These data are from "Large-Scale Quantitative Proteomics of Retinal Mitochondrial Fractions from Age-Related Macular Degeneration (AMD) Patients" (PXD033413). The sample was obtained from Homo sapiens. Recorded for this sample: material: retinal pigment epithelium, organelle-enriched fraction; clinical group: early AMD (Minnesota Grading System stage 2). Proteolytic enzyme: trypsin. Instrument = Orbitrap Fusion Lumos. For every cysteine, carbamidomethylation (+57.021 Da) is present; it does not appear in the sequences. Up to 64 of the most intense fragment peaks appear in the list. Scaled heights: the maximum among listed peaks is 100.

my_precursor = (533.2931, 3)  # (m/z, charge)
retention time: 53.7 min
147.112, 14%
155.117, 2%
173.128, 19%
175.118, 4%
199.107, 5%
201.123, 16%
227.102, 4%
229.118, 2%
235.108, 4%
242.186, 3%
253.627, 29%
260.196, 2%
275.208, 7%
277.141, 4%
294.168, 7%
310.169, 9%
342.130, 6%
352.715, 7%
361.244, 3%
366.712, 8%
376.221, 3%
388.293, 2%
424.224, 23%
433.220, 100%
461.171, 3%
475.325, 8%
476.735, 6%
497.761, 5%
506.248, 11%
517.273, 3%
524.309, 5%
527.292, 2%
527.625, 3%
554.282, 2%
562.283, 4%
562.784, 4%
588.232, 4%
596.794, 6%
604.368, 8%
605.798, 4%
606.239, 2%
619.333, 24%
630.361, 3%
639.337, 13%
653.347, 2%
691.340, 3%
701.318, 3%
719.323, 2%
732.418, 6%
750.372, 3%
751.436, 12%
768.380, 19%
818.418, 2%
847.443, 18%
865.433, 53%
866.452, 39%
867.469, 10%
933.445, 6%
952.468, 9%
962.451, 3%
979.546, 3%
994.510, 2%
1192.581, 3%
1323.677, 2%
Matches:
- HRPDLLDFESLKK, probability 0.99
Elemental formula: C72H116N20O21 | Precursor error: -3.1 ppm | Protein match: Spectrin beta chain, non-erythrocytic 2 (SPTBN2, O15020)
Interpreted peaks:
147.112	y1
275.208	y2
388.293	y3
475.325	y4
604.368	y5
751.436	y6
376.221	y6^2+
979.546	y8
294.168	b2
506.248	b4
253.627	b4^2+
619.333	b5
310.169	b5^2+
732.418	b6
366.712	b6^2+
847.443	b7
424.224	b7^2+
994.510	b8
497.761	b8^2+
562.283	b9^2+
605.798	b10^2+
1323.677	b11
277.141	b2-17
1192.581	b10-18
596.794	b10-18^2+
527.292	precursor-18^3+
527.625	precursor-17^3+
173.128	int(SL-28)
201.123	int(SL)
229.118	int(DL)
242.186	int(LK)
554.282	int(PDLLD)
562.784	b9^2+ isotope